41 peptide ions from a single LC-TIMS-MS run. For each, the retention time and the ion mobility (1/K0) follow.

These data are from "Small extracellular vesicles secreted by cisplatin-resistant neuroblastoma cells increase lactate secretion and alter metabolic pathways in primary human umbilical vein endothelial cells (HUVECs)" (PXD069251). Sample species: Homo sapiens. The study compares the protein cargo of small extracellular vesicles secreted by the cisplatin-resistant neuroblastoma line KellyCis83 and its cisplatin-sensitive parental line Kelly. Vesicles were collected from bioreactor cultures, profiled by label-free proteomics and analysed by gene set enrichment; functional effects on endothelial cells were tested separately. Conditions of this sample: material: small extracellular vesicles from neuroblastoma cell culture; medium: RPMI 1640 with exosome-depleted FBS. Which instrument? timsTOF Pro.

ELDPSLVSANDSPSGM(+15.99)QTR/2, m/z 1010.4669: 25.9 min, 1/K0 1.126
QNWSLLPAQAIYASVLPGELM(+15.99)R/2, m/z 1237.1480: 57.3 min, 1/K0 1.290
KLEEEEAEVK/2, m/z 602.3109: 10.8 min, 1/K0 0.914
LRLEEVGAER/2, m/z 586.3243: 17.7 min, 1/K0 0.899
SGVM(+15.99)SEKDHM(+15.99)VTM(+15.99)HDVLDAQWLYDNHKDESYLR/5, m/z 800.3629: 29.8 min, 1/K0 0.967
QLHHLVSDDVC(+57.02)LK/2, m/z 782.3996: 18.7 min, 1/K0 1.057
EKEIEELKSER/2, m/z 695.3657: 11.1 min, 1/K0 0.972
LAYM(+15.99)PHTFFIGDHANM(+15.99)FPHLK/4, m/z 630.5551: 33.8 min, 1/K0 0.863
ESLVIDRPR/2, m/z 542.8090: 16.1 min, 1/K0 0.863
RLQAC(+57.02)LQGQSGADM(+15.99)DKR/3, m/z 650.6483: 10.6 min, 1/K0 0.897
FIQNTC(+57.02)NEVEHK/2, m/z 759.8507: 12.2 min, 1/K0 1.020
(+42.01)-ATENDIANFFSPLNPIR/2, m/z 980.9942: 54.3 min, 1/K0 1.133
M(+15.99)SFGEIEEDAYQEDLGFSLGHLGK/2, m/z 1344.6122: 47.5 min, 1/K0 1.316
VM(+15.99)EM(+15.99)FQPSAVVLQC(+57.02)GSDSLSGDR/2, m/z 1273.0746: 37.4 min, 1/K0 1.258
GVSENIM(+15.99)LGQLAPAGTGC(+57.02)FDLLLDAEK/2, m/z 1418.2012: 54.1 min, 1/K0 1.377
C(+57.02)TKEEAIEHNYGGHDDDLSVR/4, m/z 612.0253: 16.0 min, 1/K0 0.887
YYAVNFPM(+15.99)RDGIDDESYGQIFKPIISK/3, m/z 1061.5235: 43.7 min, 1/K0 1.078
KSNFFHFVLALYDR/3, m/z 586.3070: 45.4 min, 1/K0 0.833
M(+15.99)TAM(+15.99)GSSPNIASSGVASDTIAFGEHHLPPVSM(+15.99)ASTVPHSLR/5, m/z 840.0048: 37.3 min, 1/K0 1.072
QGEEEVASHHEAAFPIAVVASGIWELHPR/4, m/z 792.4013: 47.9 min, 1/K0 1.074
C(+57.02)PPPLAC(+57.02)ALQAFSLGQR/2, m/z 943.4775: 51.8 min, 1/K0 1.119
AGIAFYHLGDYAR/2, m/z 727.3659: 32.8 min, 1/K0 1.025
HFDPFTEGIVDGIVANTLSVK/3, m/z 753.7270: 54.9 min, 1/K0 1.027
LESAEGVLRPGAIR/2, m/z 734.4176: 24.1 min, 1/K0 1.019
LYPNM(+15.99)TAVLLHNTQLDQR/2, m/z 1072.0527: 31.3 min, 1/K0 1.210
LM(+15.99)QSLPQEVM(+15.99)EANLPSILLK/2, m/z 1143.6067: 49.2 min, 1/K0 1.251
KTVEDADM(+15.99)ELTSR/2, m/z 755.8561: 14.5 min, 1/K0 0.988
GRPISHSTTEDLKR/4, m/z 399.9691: 9.2 min, 1/K0 0.757
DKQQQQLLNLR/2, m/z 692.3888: 22.1 min, 1/K0 0.994
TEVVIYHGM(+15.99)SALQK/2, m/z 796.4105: 15.8 min, 1/K0 1.091
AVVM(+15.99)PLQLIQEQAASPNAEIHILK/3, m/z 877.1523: 47.2 min, 1/K0 1.036
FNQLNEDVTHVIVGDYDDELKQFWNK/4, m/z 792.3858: 51.3 min, 1/K0 0.987
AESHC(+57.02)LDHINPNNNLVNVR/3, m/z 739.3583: 22.7 min, 1/K0 0.892
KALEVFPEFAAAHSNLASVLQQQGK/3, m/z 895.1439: 42.7 min, 1/K0 1.085
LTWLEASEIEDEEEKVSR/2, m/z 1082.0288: 38.3 min, 1/K0 1.232
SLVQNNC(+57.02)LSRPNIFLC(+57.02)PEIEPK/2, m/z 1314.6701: 40.6 min, 1/K0 1.299
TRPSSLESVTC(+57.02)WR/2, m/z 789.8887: 24.8 min, 1/K0 1.016
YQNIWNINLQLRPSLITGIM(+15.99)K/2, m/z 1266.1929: 50.4 min, 1/K0 1.299
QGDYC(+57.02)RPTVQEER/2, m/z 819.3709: 11.5 min, 1/K0 1.030
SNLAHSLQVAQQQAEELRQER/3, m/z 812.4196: 30.8 min, 1/K0 1.035
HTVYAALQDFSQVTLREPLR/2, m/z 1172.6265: 41.3 min, 1/K0 1.340